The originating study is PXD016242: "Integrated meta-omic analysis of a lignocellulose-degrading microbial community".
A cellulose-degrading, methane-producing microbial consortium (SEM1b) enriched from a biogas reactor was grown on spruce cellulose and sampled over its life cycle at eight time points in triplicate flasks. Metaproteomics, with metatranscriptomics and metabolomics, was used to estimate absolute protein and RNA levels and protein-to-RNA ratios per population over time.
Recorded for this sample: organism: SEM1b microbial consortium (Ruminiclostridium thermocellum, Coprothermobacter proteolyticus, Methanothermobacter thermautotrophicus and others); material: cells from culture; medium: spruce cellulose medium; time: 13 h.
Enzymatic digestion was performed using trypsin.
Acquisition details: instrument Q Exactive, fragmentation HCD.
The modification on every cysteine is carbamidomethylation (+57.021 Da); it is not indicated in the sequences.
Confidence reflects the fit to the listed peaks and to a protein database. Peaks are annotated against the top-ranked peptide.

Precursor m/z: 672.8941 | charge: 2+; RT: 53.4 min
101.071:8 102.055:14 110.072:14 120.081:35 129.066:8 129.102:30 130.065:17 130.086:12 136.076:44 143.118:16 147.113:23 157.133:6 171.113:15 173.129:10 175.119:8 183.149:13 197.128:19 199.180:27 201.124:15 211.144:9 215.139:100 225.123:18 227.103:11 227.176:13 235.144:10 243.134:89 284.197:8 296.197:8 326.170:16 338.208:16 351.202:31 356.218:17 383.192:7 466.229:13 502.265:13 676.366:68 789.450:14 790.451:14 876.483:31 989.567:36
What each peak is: 147.113 = y1, 351.202 = y3, 466.229 = y4, 676.366 = y6, 789.450 = y7, 876.483 = y8, 989.567 = y9, 243.134 = b2, 356.218 = b3, 129.102 = y1-H2O, 130.086 = y1-NH3, 225.123 = b2-H2O, 338.208 = b3-H2O, 102.055 = a1, 215.139 = a2, 173.129 = LS-CO internal, 183.149 = LP-CO internal, 199.180 = LI-CO internal, 201.124 = LS internal, 211.144 = LP internal, 227.176 = LI internal, 326.170 = PID internal, 383.192 = PIDG internal, 120.081 = immonium F
Interpretation: ELILSLPIDGFK (confidence 0.99)
PTMs: none
Molecular formula: C64H105N13O18
Theoretical neutral mass: 1343.7701 Da
Error: +2.7 ppm
Share of listed intensity explained: 75%
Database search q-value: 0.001
Protein match: ABC-2 family transporter protein (Cthe_0818, A3DDM4)
Taxon: Acetivibrio thermocellus
Observed mass: 1343.774 Da